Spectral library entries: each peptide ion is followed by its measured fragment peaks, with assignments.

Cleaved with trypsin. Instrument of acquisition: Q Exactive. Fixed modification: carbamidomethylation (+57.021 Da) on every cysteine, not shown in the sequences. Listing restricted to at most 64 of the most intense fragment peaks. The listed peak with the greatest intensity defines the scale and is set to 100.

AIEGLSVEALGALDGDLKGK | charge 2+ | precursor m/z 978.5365
157.134 100 a2
159.113 14
162.897 9
169.134 14
171.114 8 internal-GL
183.114 12 internal-LS-H2O
185.128 65 b2
187.072 17 internal-EG
187.107 8 y2-NH3
195.772 8
197.129 8
201.124 9 internal-LS
204.134 21 y2
225.196 18
240.134 14
242.150 15 internal-ALG
242.186 11 internal-LK
253.192 13
254.149 39
277.380 8
282.146 11 internal-IEG-H2O
286.139 11 internal-LDG
288.083 10 internal-DGD
300.156 39 internal-IEG
311.173 13
316.151 11 internal-SVE
328.150 20
332.229 39 y3
343.200 13 a4
351.166 12
353.180 19 b4-H2O
353.218 11
360.683 9
369.175 42
371.192 63 b4
381.216 13
387.185 20 internal-EGLS
401.169 13 internal-LDGD
440.214 20
445.312 57 y4
450.233 12
455.248 13
456.283 43
482.261 13
529.232 14
539.283 25
547.018 16
610.319 14
617.362 69 y6
651.616 23
668.321 15
827.443 16
916.512 24 y9
929.009 15
973.538 91 y10
974.526 53
1086.612 43 y11
1114.161 19
1157.657 22 y12
1159.651 20
1214.696 19
1286.706 27 y13
1473.785 24
1666.943 23
Reliability: 0.98

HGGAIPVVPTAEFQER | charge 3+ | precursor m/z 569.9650
158.092 3 y1-NH3
169.133 4 internal-PV-CO
171.113 9 internal-PT-CO
173.092 3 internal-TA
173.129 2
175.119 12 y1
181.097 8 internal-PT-H2O
195.088 11 b2
197.128 6 internal-PV
199.107 5 internal-PT
210.025 4
226.119 2
234.097 5 b3-H2O
235.144 3
252.109 8 b3
252.135 2 internal-PTA-H2O
270.145 2 internal-PTA
276.135 4 internal-FQ
286.141 3
295.151 7 a4
304.161 3 y2
323.146 37 b4
337.151 1
377.192 4
387.166 3 internal-EFQ-H2O
391.210 3
397.183 1
399.188 4 internal-PTAE
405.175 1 internal-EFQ
408.234 20 a5
415.195 3 y3-NH3
418.218 1 b5-H2O
422.214 1
432.219 4 y3
436.230 89 b5
462.281 2
490.277 10
517.208 1
519.266 12
533.284 10 b6
579.287 24 y4
604.355 9 a7
612.319 3
618.336 8
632.351 33 b7
634.345 2
690.313 1 y5-H2O
703.422 2 a8
708.329 16 y5
731.418 8 b8
753.392 3
760.377 3
779.366 42 y6
836.395 1
862.406 3 y7-H2O
863.394 1 y7-NH3
880.414 43 y7
890.397 11
959.452 14 y8-H2O
977.467 100 y8
979.473 3
1059.510 2 y9-NH3
1060.493 1
1068.418 1
Reliability: 0.99